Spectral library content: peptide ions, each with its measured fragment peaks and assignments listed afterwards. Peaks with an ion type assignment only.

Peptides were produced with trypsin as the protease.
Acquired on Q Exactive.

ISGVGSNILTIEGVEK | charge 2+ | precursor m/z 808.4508
129.103, 939 "y1-H2O" / 130.086, 62 "y1-NH3" / 145.060, 66 "int(SG)" / 147.112, 132 "y1" / 157.097, 115 "int(GV)"
173.129, 227 "a2" / 183.113, 129 "b2-H2O" / 187.144, 68 "int(LT-CO)" / 201.123, 389 "b2" / 202.083, 126 "int(SN)"
215.139, 62 "int(LT)" / 228.136, 85 "int(NI)" / 240.135, 963 "b3-H2O" / 244.129, 82 "int(SGV)" / 258.145, 753 "b3"
259.105, 92 "int(GSN)" / 276.155, 340 "y2" / 301.150, 115 "int(SGVG)" / 315.167, 82 "int(SNI)" / 372.188, 290 "int(GSNI)"
432.247, 626 "y4" / 543.276, 95 "y5-H2O" / 561.285, 537 "y5" / 674.368, 274 "y6" / 775.419, 841 "y7"
888.501, 999 "y8" / 1001.590, 216 "y9" / 1115.623, 118 "y10" / 1202.643, 138 "y11" / 1259.690, 615 "y12"
Confidence in the match: confident

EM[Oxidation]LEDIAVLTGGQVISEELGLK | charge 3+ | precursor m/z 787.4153
101.071, 163 "Imm-Q" / 115.050, 120 "int(GG)" / 129.103, 194 "y1-H2O" / 130.087, 165 "y1-NH3" / 143.118, 188 "int(AV-CO)"
147.113, 286 "y1" / 159.077, 171 "int(TG)" / 171.113, 152 "int(AV)" / 183.113, 55 "int(IS-H2O)" / 185.129, 52 "int(IA)"
186.087, 170 "int(GQ)" / 187.145, 59 "int(LT-CO)" / 197.129, 120 "int(LT-H2O)" / 200.140, 77 "int(QV-CO)" / 201.124, 101 "int(IS)"
215.140, 45 "int(LT)" / 217.083, 79 "int(SE)" / 228.134, 180 "int(QV)" / 243.109, 185 "int(GGQ)" / 243.133, 112 "int(LE)"
259.074, 439 "b2-H2O" / 260.195, 54 "y2" / 277.085, 208 "b2" / 285.155, 61 "int(GQV)" / 299.207, 256 "y3-H2O"
300.156, 165 "int(DIA)" / 317.217, 287 "y3" / 342.175, 55 "int(GGQV)" / 344.158, 325 "int(TGGQ)" / 346.125, 57 "int(SEE)"
358.161, 262 "int(LED)" / 372.158, 234 "b3-H2O" / 390.169, 163 "b3" / 429.198, 47 "int(EDIA)" / 430.303, 325 "y4"
459.208, 46 "int(ISEE)" / 501.202, 56 "b4-H2O" / 559.343, 191 "y5" / 616.228, 310 "b5-H2O" / 634.235, 121 "b5"
670.370, 47 "y6-H2O" / 688.386, 72 "y6" / 729.308, 127 "b6-H2O" / 747.321, 147 "b6" / 754.364, 85 "b7-CH4SO"
775.421, 950 "y7" / 790.365, 65 "a7" / 800.347, 183 "b7-H2O" / 818.358, 599 "b7" / 853.429, 55 "b8-CH4SO"
888.508, 999 "y8" / 899.412, 70 "b8-H2O" / 917.432, 426 "b8" / 987.581, 259 "y9" / 1172.640, 237 "y11"
1229.657, 229 "y12" / 1330.729, 59 "y13"
Confidence in the match: confident